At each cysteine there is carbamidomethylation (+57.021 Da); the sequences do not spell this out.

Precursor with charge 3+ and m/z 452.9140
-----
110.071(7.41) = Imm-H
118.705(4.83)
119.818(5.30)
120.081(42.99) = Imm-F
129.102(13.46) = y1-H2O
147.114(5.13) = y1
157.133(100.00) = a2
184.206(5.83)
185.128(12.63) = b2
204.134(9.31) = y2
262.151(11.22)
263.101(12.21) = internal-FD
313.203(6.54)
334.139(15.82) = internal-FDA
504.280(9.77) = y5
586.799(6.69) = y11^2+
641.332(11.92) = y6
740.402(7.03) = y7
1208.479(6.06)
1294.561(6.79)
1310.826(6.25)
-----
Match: ALFDAVVHGKDGK (confidence 0.99)
Elemental formula: C61H97N17O18
Calculated mass: 1355.7197 Da
Precursor mass error: +0.3 ppm
Bond coverage: 6 of 12
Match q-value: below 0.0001
Protein: Branched-chain-amino-acid aminotransferase (ilvE2, A0A060HII9)
Organism: Nitrososphaera viennensis
Measured neutral mass: 1355.720 Da
Order taken from the database: A1-L2, F3-V6, G9-D11

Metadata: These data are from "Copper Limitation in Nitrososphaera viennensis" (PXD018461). The sample originates from Nitrososphaera viennensis EN76. Digestion: trypsin. Instrument = Q Exactive Plus. Multiply charged fragments may be listed at their singly charged m/z, since the data were charge-deconvoluted.